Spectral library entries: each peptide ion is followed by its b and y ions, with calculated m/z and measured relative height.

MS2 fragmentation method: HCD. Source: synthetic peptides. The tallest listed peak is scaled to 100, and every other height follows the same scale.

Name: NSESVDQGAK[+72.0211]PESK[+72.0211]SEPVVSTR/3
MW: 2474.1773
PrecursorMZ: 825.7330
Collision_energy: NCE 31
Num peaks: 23
175.119 27 y1
202.082 15 b2
329.698 1 y6^2+
331.125 12 b3
363.199 27 y3
462.267 9 y4
561.336 3 y5
632.252 10 b6
658.388 45 y6
694.357 46 y12^2+
701.310 10 b13^2+
787.431 10 y7
794.415 14 y13^2+
817.332 100 b8
874.463 31 y8
888.369 4 b9
909.405 2 b16^2+
1074.579 2 y9
1088.485 13 b10
1161.611 13 y10
1290.654 5 y11
1387.706 22 y12
1817.804 1 b16

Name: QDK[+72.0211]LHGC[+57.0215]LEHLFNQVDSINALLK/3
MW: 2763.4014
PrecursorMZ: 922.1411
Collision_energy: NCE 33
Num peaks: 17
147.113 100 y1
187.144 63 y3^2+
244.093 24 b2
260.197 77 y2
373.281 36 y3
444.209 48 b3
444.318 14 y4
558.361 20 y5
694.352 19 b5
758.477 30 y7
873.504 39 y8
972.572 44 y9
1003.973 16 b16^2+
1100.631 28 y10
1214.674 60 y11
1361.742 60 y12
1474.826 31 y13

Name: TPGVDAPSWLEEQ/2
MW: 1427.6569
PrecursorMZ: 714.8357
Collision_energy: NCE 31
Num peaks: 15
147.076 100 y1
199.108 11 b2
256.129 5 b3
276.119 22 y2
355.198 4 b4
405.162 16 y3
470.225 4 b5
518.246 1 y4
541.262 18 b6
704.325 5 y5
725.346 13 b8
911.426 27 b9
1024.510 13 b10
1153.552 4 b11
1282.595 5 b12

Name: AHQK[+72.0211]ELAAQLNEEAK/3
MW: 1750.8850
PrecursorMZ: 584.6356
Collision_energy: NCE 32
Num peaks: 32
147.113 39 y1
209.103 29 b2
218.150 32 y2
269.143 25 b4^2+
295.643 2 y5^2+
333.664 33 b5^2+
337.162 25 b3
347.193 17 y3
390.206 34 b6^2+
416.214 14 y7^2+
425.725 30 b7^2+
451.733 4 y8^2+
461.243 17 b8^2+
476.235 28 y4
525.272 5 b9^2+
537.278 28 b4
543.793 2 y10^2+
590.278 76 y5
666.321 100 b5
703.357 78 b12^2+
703.362 78 y6
708.372 1 y12^2+
779.405 54 b6
803.397 13 b14^2+
831.421 47 y7
850.442 39 b7
902.458 43 y8
921.479 17 b8
973.495 16 y9
1049.537 2 b9
1086.579 1 y10
1162.621 1 b10

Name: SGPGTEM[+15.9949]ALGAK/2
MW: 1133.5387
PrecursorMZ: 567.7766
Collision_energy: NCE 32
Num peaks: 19
145.061 12 b2
147.113 17 y1
218.150 5 y2
242.114 4 b3
275.171 21 y3
299.135 1 b4
368.189 1 y7^2+
388.255 2 y4
447.223 2 y9^2+
459.293 8 y5
495.750 100 y10^2+
524.261 24 y11^2+
529.225 1 b6
606.328 5 y6
676.261 1 b7
735.371 21 y7
836.418 13 y8
917.403 1 b10
990.492 9 y10